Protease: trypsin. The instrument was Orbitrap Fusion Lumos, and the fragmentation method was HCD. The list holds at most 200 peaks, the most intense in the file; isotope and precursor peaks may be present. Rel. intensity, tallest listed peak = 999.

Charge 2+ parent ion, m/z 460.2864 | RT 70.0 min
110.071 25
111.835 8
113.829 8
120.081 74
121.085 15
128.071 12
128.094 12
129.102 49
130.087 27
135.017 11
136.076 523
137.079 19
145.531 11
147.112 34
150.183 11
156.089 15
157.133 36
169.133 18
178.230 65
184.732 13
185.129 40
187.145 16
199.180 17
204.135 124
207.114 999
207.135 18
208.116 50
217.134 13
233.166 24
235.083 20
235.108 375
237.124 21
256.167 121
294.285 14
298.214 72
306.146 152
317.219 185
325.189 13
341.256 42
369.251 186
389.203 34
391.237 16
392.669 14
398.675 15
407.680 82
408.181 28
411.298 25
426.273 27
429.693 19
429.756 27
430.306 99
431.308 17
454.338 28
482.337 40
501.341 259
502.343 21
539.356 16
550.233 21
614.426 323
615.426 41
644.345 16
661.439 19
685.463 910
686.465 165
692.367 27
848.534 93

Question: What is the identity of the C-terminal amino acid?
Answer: Lysine [K].

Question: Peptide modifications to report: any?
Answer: Nope.

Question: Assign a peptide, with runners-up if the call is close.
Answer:
1) AYALALLGK (prob. 0.99)

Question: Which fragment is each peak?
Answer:
147.112: y1
204.135: y2
317.219: y3
430.306: y4
501.341: y5
614.426: y6
685.463: y7
848.534: y8
235.108: b2
306.146: b3
129.102: y1-H2O
130.087: y1-NH3
207.114: a2
157.133: AL-CO internal
185.129: AL internal
256.167: ALA internal
298.214: LAL internal
369.251: ALAL internal
411.298: LALL internal
136.076: immonium Y
137.079: immonium Y iso1
208.116: a2 iso1
431.308: y4 iso1
502.343: y5 iso1
615.426: y6 iso1
686.465: y7 iso1

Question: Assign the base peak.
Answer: m/z 207.114 is due to a2, that is, the first 2 residues (AY), charge 1+, minus CO.